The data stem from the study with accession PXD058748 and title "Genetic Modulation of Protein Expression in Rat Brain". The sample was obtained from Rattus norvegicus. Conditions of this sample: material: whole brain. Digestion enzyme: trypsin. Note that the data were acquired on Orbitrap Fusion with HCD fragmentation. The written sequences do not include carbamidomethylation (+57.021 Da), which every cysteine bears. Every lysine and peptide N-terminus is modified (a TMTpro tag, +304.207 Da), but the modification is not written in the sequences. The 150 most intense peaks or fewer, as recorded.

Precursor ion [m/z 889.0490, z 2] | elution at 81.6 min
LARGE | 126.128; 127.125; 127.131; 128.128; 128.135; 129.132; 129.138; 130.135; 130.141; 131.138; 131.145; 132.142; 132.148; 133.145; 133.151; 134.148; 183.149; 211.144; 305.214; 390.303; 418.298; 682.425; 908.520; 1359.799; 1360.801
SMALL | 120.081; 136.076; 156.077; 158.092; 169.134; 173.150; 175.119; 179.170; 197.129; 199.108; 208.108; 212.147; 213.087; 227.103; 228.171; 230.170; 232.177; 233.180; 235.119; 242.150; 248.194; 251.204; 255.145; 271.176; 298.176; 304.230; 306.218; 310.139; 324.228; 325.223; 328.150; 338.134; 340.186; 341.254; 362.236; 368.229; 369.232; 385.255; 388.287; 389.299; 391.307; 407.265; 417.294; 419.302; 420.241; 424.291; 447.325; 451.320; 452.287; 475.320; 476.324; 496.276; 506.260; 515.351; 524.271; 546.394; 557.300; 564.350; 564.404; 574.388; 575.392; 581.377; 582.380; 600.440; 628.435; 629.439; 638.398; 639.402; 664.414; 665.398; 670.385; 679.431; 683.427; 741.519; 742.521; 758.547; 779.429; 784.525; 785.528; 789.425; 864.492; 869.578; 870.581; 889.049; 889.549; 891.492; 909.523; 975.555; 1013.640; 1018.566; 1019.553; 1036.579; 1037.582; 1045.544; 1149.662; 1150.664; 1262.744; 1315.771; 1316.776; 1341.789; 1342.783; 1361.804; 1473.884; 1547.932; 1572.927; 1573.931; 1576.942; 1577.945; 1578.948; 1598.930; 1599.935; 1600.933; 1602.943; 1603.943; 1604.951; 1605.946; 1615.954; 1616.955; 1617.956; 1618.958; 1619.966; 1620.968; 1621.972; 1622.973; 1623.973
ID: LPLLQPETPVPLR
Probability correct: 99%
Other candidates: nothing close
Modifications: only the fixed ones
Elemental formula: C77[13C]7H142N18[15N]2O21
Calculated monoisotopic mass: 1776.0834 Da
Intensity explained: 77%
Cleavages seen: 9 of 12
Measured neutral mass: 1776.083 Da
Residues whose order the peaks leave open: P6-E7, P9-V10, P11-L12
Assigned peaks:
m/z 126.128: tag reporter
m/z 127.125: tag reporter
m/z 127.131: tag reporter
m/z 128.128: tag reporter
m/z 128.135: tag reporter
m/z 129.132: tag reporter
m/z 129.138: tag reporter
m/z 130.135: tag reporter
m/z 130.141: tag reporter
m/z 131.138: tag reporter
m/z 131.145: tag reporter
m/z 132.142: tag reporter
m/z 132.148: tag reporter
m/z 133.145: tag reporter
m/z 133.151: tag reporter
m/z 134.148: tag reporter
m/z 158.092: y1-NH3
m/z 169.134: int PV-CO
m/z 175.119: y1
m/z 183.149: int PL-CO
m/z 197.129: int PV
m/z 199.108: int TP
m/z 211.144: int PL
m/z 212.147: int PL isotope
m/z 227.103: int PE
m/z 242.150: int LQ
m/z 271.176: y2-NH3
m/z 298.176: int TPV
m/z 305.214: cleaved tag
m/z 306.218: cleaved tag isotope
m/z 310.139: int PET-H2O
m/z 324.228: int PLL
m/z 328.150: int PET
m/z 368.229: y3-NH3
m/z 369.232: y3-NH3 isotope
m/z 385.255: y3
m/z 390.303: a1
m/z 391.307: a1 isotope
m/z 407.265: int PVPL
m/z 418.298: b1
m/z 419.302: b1 isotope
m/z 452.287: int PLLQ
m/z 515.351: b2
m/z 524.271: int PETPV
m/z 564.350: y5-NH3
m/z 581.377: y5
m/z 582.380: y5 isotope
m/z 600.440: a3
m/z 628.435: b3
m/z 629.439: b3 isotope
m/z 664.414: y6-H2O
m/z 665.398: y6-NH3
m/z 682.425: y6
m/z 683.427: y6 isotope
m/z 741.519: b4
m/z 742.521: b4 isotope
m/z 869.578: b5
m/z 870.581: b5 isotope
m/z 889.049: prec 2+
m/z 889.549: prec 2+ isotope
m/z 891.492: y8-NH3
m/z 908.520: y8
m/z 909.523: y8 isotope
m/z 1018.566: y9-H2O
m/z 1019.553: y9-NH3
m/z 1036.579: y9
m/z 1037.582: y9 isotope
m/z 1149.662: y10
m/z 1150.664: y10 isotope
m/z 1262.744: y11
m/z 1341.789: y12-H2O
m/z 1342.783: y12-NH3
m/z 1359.799: y12
m/z 1360.801: y12 isotope
m/z 1361.804: y12 2nd isotope